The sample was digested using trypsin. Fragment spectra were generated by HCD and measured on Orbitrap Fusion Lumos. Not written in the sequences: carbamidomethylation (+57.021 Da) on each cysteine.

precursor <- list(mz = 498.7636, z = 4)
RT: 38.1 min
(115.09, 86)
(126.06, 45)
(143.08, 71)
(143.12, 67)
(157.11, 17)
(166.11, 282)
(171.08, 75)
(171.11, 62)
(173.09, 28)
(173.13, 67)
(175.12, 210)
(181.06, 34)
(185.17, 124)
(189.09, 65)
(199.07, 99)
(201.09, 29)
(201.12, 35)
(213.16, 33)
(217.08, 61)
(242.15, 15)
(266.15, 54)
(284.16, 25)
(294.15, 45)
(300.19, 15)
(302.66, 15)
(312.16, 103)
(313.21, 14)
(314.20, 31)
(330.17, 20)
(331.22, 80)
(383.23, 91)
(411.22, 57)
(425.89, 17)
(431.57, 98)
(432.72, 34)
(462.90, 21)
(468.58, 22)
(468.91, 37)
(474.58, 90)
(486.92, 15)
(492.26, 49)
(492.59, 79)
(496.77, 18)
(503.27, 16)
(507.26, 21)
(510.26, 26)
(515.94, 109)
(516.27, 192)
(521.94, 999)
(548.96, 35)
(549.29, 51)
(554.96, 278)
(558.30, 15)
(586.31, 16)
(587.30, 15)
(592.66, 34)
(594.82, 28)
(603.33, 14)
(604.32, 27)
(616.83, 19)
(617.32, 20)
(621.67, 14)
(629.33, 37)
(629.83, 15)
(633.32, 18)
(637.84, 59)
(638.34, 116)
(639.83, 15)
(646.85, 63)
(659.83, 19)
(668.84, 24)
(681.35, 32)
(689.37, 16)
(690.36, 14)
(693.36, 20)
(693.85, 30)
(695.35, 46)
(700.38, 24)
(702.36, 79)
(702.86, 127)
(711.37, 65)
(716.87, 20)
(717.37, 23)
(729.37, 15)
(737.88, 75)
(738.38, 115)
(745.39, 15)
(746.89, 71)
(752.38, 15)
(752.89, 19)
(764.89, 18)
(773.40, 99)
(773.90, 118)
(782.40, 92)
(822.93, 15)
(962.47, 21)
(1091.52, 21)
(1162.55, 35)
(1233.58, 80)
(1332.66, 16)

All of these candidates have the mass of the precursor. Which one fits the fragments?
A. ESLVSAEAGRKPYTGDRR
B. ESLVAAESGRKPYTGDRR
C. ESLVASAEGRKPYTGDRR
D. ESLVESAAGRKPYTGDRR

Choice B (ESLVAAESGRKPYTGDRR). A count of matched b and y ions gives 20 for A, 24 for B, 21 for C and 19 for D.

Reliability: high
What each peak is: 175.12 = y1 | 331.22 = y2 | 166.11 = y2^2 | 503.27 = y4 | 604.32 = y5 | 302.66 = y5^2 | 432.72 = y7^2 | 496.77 = y8^2 | 603.33 = y10^2 | 646.85 = y11^2 | 431.57 = y11^3 | 711.37 = y12^2 | 474.58 = y12^3 | 746.89 = y13^2 | 782.40 = y14^2 | 521.94 = y14^3 | 554.96 = y15^3 | 592.66 = y16^3 | 621.67 = y17^3 | 217.08 = b2 | 330.17 = b3 | 745.39 = b14^2 | 773.90 = b15^2 | 516.27 = b15^3 | 157.11 = y1-H2O | 313.21 = y2-H2O | 314.20 = y2-NH3 | 586.31 = y5-H2O | 294.15 = y5-NH3^2 | 594.82 = y10-NH3^2 | 637.84 = y11-H2O^2 | 638.34 = y11-NH3^2 | 702.36 = y12-H2O^2 | 702.86 = y12-NH3^2 | 737.88 = y13-H2O^2 | 738.38 = y13-NH3^2 | 773.40 = y14-H2O^2 | 822.93 = y15-H2O^2 | 199.07 = b2-H2O | 312.16 = b3-H2O | 411.22 = b4-H2O | 764.89 = b15-H2O^2 | 189.09 = a2 | 115.09 = internal AA-CO | 143.08 = internal AA | 143.12 = internal VA-CO | 171.11 = internal VA | 173.09 = internal AE-CO | 173.13 = internal SL-CO | 185.17 = internal LV-CO | 201.09 = internal AE | 201.12 = internal SL | 213.16 = internal LV | 242.15 = internal VAA | 300.19 = internal SLV